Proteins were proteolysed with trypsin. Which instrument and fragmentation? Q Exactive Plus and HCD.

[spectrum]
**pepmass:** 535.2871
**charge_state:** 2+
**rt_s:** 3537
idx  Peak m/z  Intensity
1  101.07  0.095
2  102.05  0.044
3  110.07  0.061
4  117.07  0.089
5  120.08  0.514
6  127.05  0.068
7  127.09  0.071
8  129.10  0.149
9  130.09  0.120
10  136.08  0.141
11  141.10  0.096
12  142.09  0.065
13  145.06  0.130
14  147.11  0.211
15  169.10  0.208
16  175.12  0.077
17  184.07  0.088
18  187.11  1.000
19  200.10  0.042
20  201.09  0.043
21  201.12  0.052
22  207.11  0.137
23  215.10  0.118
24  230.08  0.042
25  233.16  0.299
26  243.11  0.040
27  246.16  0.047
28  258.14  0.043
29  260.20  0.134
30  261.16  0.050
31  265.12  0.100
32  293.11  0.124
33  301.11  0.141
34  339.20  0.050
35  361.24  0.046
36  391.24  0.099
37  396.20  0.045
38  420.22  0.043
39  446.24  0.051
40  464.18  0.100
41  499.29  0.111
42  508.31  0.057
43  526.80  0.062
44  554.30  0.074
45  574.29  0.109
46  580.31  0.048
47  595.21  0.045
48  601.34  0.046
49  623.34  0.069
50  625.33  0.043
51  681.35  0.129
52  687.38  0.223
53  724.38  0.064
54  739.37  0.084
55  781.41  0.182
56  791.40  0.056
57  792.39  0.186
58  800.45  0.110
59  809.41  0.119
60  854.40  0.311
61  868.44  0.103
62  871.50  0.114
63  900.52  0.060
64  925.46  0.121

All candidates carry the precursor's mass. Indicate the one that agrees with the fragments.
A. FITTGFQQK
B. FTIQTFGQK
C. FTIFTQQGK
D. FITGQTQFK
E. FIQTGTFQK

Which one? E, FIQTGTFQK. A count of matched b and y ions gives 3 for A, 2 for B, 1 for C, 3 for D and 5 for E.

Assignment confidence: very high
Interpreted peaks: y1 (147.11), y5 (580.31), y6 (681.35), y7 (809.41), b2 (261.16), y1-H2O (129.10), y1-NH3 (130.09), y2-NH3 (258.14), y7-H2O (791.40), y7-NH3 (792.39), y7-H2O^2+ (396.20), a2 (233.16), imm. Q (101.07), imm. F (120.08)